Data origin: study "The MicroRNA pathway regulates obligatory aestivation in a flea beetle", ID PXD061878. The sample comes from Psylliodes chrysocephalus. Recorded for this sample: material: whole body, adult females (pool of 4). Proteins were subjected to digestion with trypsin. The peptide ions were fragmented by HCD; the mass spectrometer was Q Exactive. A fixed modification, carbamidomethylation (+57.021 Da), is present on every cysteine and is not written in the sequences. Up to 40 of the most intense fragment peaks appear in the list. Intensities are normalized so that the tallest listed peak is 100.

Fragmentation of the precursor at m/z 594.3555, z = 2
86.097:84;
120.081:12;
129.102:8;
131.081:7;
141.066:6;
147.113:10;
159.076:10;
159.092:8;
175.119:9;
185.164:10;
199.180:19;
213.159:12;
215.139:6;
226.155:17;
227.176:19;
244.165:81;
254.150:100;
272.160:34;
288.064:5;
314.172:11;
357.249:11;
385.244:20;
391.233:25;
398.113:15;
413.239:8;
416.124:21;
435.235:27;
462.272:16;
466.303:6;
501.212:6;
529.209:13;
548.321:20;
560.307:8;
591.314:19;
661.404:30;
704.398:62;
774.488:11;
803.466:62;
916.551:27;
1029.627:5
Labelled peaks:
* 147.113 = y1 +K
* 244.165 = y2 +P
* 391.233 = y3 +F
* 462.272 = y4 +A
* 591.314 = y5 +E
* 704.398 = y6 +L
* 803.466 = y7 +V
* 916.551 = y8 +L
* 1029.627 = y9 +L
* 159.076 = b2 +GT
* 272.160 = b3 +L
* 385.244 = b4 +L
* 129.102 = y1-H2O
* 226.155 = y2-H2O
* 141.066 = b2-H2O
* 254.150 = b3-H2O
* 466.303 = b5-H2O
* 131.081 = a2
* 357.249 = a4
* 185.164 = LV-CO internal
* 199.180 = LL-CO internal
* 213.159 = LV internal
* 215.139 = TL internal
* 227.176 = LL internal
* 314.172 = LEA internal
* 413.239 = VLEA internal
* 86.097 = imm L/I
* 120.081 = imm F
Best candidate: GTLLVLEAFPK [99%]
Elemental formula: C57H94N12O15; Precursor error: +0.2 ppm; Matched intensity: 80%; Cleavages seen: 9 of 10; Protein: Ig-like domain-containing protein (PSYICH_LOCUS13317, A0A9P0D3B4); Precursor neutral mass: 1186.696 Da